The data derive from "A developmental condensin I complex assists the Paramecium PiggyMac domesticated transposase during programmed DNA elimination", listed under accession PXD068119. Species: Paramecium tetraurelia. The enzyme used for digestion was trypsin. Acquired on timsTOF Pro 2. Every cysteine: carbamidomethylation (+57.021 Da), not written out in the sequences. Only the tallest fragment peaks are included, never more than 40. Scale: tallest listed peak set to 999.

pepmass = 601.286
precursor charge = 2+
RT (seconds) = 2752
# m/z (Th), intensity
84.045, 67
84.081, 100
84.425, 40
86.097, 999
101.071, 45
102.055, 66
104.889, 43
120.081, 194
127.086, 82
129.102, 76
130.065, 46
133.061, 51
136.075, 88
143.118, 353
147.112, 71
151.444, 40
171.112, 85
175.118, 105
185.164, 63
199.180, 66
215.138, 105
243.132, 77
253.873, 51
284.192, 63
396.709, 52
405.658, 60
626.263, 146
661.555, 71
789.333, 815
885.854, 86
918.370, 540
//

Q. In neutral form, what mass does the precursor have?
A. Multiplying (m/z − 1.00728) by 2 gives a neutral mass of 1200.557 Da.

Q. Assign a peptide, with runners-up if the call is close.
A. GLLEYCYQR
Chance of being right: 0.99
Other possibilities: none

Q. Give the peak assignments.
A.
84.045,imm E-18
86.097,imm L/I
101.071,imm Q
102.055,imm E
136.075,imm Y
143.118,a2
171.112,b2
175.118,y1
215.138,LE-28 internal
243.132,LE internal
284.192,b3
626.263,y4
789.333,y5
918.370,y6

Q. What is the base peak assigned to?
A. The identity of the m/z 86.097 peak is imm L/I: the immonium ion of leucine or isoleucine.

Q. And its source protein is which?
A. Phosphofructokinase domain-containing protein (GSPATT00012509001, A0D1R8), residues 367 to 375 (other genes whose proteins hold it: 1).

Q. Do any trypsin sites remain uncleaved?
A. No site was missed.